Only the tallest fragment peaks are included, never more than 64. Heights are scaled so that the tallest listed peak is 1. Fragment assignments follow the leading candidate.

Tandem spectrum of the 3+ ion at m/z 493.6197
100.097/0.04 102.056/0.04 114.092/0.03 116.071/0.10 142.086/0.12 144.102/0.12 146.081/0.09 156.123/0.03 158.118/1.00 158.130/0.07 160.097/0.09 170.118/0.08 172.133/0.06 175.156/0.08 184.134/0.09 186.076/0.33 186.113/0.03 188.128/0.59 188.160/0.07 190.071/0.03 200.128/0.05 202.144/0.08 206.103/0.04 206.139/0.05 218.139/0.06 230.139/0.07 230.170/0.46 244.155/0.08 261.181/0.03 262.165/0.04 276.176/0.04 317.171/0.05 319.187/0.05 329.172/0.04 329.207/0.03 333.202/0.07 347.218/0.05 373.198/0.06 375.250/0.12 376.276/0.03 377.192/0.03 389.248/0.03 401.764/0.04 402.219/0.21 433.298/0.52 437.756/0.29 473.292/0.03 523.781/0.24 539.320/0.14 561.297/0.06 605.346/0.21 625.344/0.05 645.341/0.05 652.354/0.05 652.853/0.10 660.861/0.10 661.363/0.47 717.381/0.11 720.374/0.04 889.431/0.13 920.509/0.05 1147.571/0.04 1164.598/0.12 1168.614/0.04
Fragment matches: y1 +K[TMT6plex] (376.276), y2 +G (433.298), y4 +GD (605.346), y5 +D (720.374), y6++ +K[TMT6plex] (539.320), b2 +[TMT6plex]-GD (402.219), b4++ +K[TMT6plex]D (437.756), b6++ +GD (523.781), int DK[TMT6plex]DG (645.341), tag ion (230.170)
Candidate sequences:
1. [TMT6plex]-GDK[TMT6plex]DGDGK[TMT6plex] (very strong, 99%)
Mods: a TMT 6/10/11-plex tag on the N-terminus, a TMT 6/10/11-plex tag on K3 and a TMT 6/10/11-plex tag on K8
Monoisotopic mass: 1477.8345 Da
Mass error: +1.9 ppm
Bonds covered: 5 of 7
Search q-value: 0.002
Species: Mus musculus
Neutral mass: 1477.837 Da
Residues whose order the peaks leave open: G1-D2, G5-D6

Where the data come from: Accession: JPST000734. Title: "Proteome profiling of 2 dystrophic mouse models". Species of origin: Mus musculus. The sample: strain: C57BL/6 background; material: tibialis anterior muscle; health: mixed: healthy and Duchenne muscular dystrophy models; multiplexed genotypes: wild type, mdx, mdx52 (3 mice each); fraction: IEF fraction 42. The protease used was trypsin. Fragment spectra were generated by HCD and measured on Q Exactive.